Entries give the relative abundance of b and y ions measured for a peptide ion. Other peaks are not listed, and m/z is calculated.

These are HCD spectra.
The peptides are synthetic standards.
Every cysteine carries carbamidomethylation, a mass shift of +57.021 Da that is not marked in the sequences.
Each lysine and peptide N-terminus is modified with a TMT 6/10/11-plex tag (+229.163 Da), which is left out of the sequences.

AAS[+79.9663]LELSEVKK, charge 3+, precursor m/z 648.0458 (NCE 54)
#1 301.2073 | 100.0% b(1)
#2 376.2757 | 52.0% y(1)
#3 372.2444 | 50.0% b(2)
#4 733.5336 | 5.0% y(2)

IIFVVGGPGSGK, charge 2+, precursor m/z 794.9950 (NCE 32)
#1 788.4464 | 100.0% y(7)
#2 702.4752 | 72.0% b(4)
#3 887.5148 | 70.0% y(8)
#4 343.2543 | 60.0% b(1)
#5 456.3383 | 57.0% b(2)
#6 603.4067 | 57.0% b(3)
#7 801.5436 | 53.0% b(5)
#8 1133.6516 | 41.0% y(10)
#9 674.4034 | 35.0% y(5)
#10 731.4249 | 35.0% y(6)
#11 1246.7357 | 33.0% y(11)
#12 986.5832 | 29.0% y(9)
#13 858.5651 | 23.0% b(6)
#14 915.5865 | 21.0% b(7)
#15 433.2972 | 12.0% y(2)
#16 376.2757 | 7.0% y(1)
#17 520.3292 | 6.0% y(3)
#18 577.3507 | 3.0% y(4)
#19 1156.6927 | 3.0% b(10)
#20 1069.6608 | 2.0% b(9)
#21 1213.7142 | 2.0% b(11)
#22 444.2610 | 1.0% y(8)^2+

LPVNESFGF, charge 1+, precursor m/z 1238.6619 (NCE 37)
#1 343.2543 | 100.0% b(1)
#2 440.3070 | 21.0% b(2)
#3 653.4184 | 19.0% b(4)
#4 782.4610 | 19.0% b(5)
#5 539.3754 | 17.0% b(3)
#6 869.4930 | 12.0% b(6)
#7 223.1077 | 3.0% y(2)
#8 1016.5614 | 3.0% b(7)
#9 896.4149 | 2.0% y(8)
#10 1073.5829 | 2.0% b(8)
#11 166.0863 | 1.0% y(1)
#12 370.1761 | 1.0% y(3)

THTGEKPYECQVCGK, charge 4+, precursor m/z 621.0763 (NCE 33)
#1 593.3278 | 100.0% y(3)
#2 556.8268 | 66.0% b(6)^2+
#3 433.2972 | 47.0% y(2)
#4 597.3030 | 39.0% b(11)^3+
#5 501.2732 | 22.0% b(9)^3+
#6 554.6168 | 22.0% b(10)^3+
#7 751.4062 | 21.0% b(9)^2+
#8 297.1676 | 20.0% y(3)^2+
#9 692.3962 | 20.0% y(4)
#10 895.4508 | 20.0% b(11)^2+
#11 831.4215 | 12.0% b(10)^2+
#12 686.8849 | 9.0% b(8)^2+
#13 376.2757 | 8.0% y(1)
#14 371.5536 | 7.0% b(6)^3+
#15 630.3257 | 7.0% b(12)^3+
#16 458.2590 | 6.0% b(8)^3+
#17 378.1979 | 5.0% b(5)^2+
#18 468.2768 | 5.0% b(2)
#19 944.9850 | 5.0% b(12)^2+
#20 346.7018 | 4.0% y(4)^2+
#21 403.9046 | 3.0% b(7)^3+
#22 285.1659 | 2.0% b(3)^2+
#23 576.3055 | 2.0% y(10)^3+
#24 605.3532 | 2.0% b(7)^2+
#25 755.3885 | 2.0% b(5)
#26 820.4548 | 2.0% y(5)
#27 234.6420 | 1.0% b(2)^2+
#28 313.6766 | 1.0% b(4)^2+
#29 331.2179 | 1.0% b(1)
#30 569.3245 | 1.0% b(3)
#31 685.3257 | 1.0% y(9)^2+

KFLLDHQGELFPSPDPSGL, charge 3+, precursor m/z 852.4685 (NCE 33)
#1 373.2082 | 100.0% y(4)
#2 763.9402 | 78.0% b(9)^2+
#3 820.4822 | 66.0% b(10)^2+
#4 894.0164 | 46.0% b(11)^2+
#5 585.2878 | 29.0% y(6)
#6 538.3494 | 26.0% b(5)^2+
#7 670.9082 | 24.0% b(7)^2+
#8 606.8789 | 15.0% b(6)^2+
#9 699.4189 | 14.0% b(8)^2+
#10 276.1554 | 12.0% y(3)
#11 769.3727 | 12.0% y(8)
#12 1075.6915 | 12.0% b(5)
#13 1092.0988 | 10.0% b(15)^2+
#14 986.0588 | 6.0% b(13)^2+
#15 189.1234 | 5.0% y(2)
#16 488.2351 | 5.0% y(5)
#17 672.3199 | 4.0% y(7)
#18 132.1019 | 3.0% y(1)
#19 587.4281 | 3.0% b(1)
#20 847.5806 | 3.0% b(3)
#21 960.6647 | 3.0% b(4)
#22 1212.7505 | 3.0% b(6)
#23 480.8360 | 2.0% b(4)^2+
#24 734.4965 | 2.0% b(2)
#25 916.4411 | 2.0% y(9)
#26 942.5428 | 2.0% b(12)^2+
#27 424.2939 | 1.0% b(3)^2+

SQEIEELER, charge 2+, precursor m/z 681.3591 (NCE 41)
#1 175.1190 | 100.0% y(1)
#2 574.3034 | 84.0% b(3)
#3 816.4301 | 42.0% b(5)
#4 687.3875 | 33.0% b(4)
#5 945.4727 | 29.0% b(6)
#6 417.2456 | 28.0% y(3)
#7 445.2608 | 25.0% b(2)
#8 317.2022 | 23.0% b(1)
#9 788.4149 | 23.0% y(6)
#10 917.4575 | 15.0% y(7)
#11 304.1616 | 9.0% y(2)
#12 675.3308 | 7.0% y(5)
#13 1045.5160 | 4.0% y(8)
#14 1058.5568 | 3.0% b(7)

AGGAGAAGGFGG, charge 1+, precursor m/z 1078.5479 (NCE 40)
#1 543.3088 | 100.0% b(5)
#2 415.2502 | 62.0% b(3)
#3 614.3459 | 55.0% b(6)
#4 486.2874 | 54.0% b(4)
#5 301.2073 | 46.0% b(1)
#6 358.2288 | 32.0% b(2)
#7 685.3831 | 19.0% b(7)
#8 742.4045 | 16.0% b(8)
#9 799.4260 | 9.0% b(9)
#10 280.1292 | 4.0% y(3)
#11 946.4944 | 1.0% b(10)

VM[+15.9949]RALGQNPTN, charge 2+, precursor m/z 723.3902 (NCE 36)
#1 331.1612 | 100.0% y(3)
#2 558.3133 | 45.0% b(8)^2+
#3 234.1084 | 32.0% y(2)
#4 329.2386 | 22.0% b(1)
#5 657.3635 | 20.0% b(10)^2+
#6 606.8397 | 17.0% b(9)^2+
#7 445.2041 | 12.0% y(4)
#8 501.2918 | 12.0% b(7)^2+
#9 133.0608 | 11.0% y(1)
#10 1115.6193 | 9.0% b(8)
#11 1001.5764 | 4.0% b(7)
#12 408.7518 | 3.0% b(5)^2+
#13 437.2625 | 3.0% b(6)^2+
#14 816.4963 | 3.0% b(5)
#15 970.5065 | 3.0% y(9)
#16 476.2740 | 2.0% b(2)
#17 632.3751 | 2.0% b(3)
#18 703.4122 | 2.0% b(4)
#19 873.5178 | 2.0% b(6)
#20 573.2627 | 1.0% y(5)
#21 630.2842 | 1.0% y(6)
#22 743.3682 | 1.0% y(7)
#23 1117.5419 | 1.0% y(10)

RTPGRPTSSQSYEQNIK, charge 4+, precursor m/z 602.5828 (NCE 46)
#1 376.2757 | 100.0% y(1)
#2 489.3598 | 28.0% y(2)
#3 603.4027 | 21.0% y(3)
#4 649.3624 | 16.0% b(10)^2+
#5 692.8784 | 14.0% b(11)^2+
#6 585.3331 | 13.0% b(9)^2+
#7 386.2713 | 12.0% b(1)
#8 433.2440 | 9.0% b(10)^3+
#9 838.9313 | 7.0% b(13)^2+
#10 462.2547 | 6.0% b(11)^3+
#11 399.2508 | 4.0% b(5)^2+
#12 731.4613 | 4.0% y(4)
#13 774.4100 | 4.0% b(12)^2+
#14 193.6393 | 2.0% b(1)^2+
#15 390.5578 | 2.0% b(9)^3+
#16 487.3190 | 2.0% b(2)
#17 541.8170 | 2.0% b(8)^2+
#18 860.5039 | 2.0% y(5)
#19 244.1631 | 1.0% b(2)^2+
#20 498.3010 | 1.0% b(7)^2+
#21 619.8326 | 1.0% y(8)^2+
#22 757.3884 | 1.0% y(11)^2+
#23 797.4943 | 1.0% b(5)
#24 902.9606 | 1.0% b(14)^2+